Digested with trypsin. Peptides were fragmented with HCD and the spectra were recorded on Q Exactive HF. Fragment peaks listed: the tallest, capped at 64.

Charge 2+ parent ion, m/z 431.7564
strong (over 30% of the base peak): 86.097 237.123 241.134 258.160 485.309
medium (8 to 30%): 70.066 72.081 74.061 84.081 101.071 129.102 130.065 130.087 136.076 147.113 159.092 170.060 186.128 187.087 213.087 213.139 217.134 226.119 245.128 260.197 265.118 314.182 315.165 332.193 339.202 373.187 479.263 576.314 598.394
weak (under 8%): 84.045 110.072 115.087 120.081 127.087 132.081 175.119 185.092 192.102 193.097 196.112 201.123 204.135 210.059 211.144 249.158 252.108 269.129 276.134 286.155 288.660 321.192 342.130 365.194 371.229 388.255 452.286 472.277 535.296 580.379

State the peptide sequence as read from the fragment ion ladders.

Precursor record: m/z 431.7564 | charge 2+ | neutral mass 861.498 Da.

y series, C-terminal end first, starting from the mass of water plus a proton (19.018):
y1 147.113: +128.095 = K
y2 260.197: +113.084 = L/I
y3 388.255: +128.058 = Q
y4 485.309: +97.054 = P
y5 598.394: +113.085 = L/I
Step from the final y ion to the whole peptide (MH+): 264.11 = a gap that could be T + Y

These steps get as far as [264.11]LPQLK, leaving the gaps open. Leu and Ile weigh the same, so both are written L.

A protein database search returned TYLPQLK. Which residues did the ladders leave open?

264.11 = TY (calculated 264.111)
Whole peptide: calculated 861.496 Da, measured 861.498.

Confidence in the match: 99%
Ions assigned: y1 (147.113), y2 (260.197), y3 (388.255), y4 (485.309), y5 (598.394), b2 (265.118), y1-H2O (129.102), y1-NH3 (130.087), y3-NH3 (371.229), a1 (74.061), a2 (237.123), internal LPQ (339.202), internal LPQL (452.286), imm P (70.066), imm Q-NH3 (84.045), imm K-NH3 (84.081), imm L/I (86.097), imm Q (101.071), imm Y (136.076)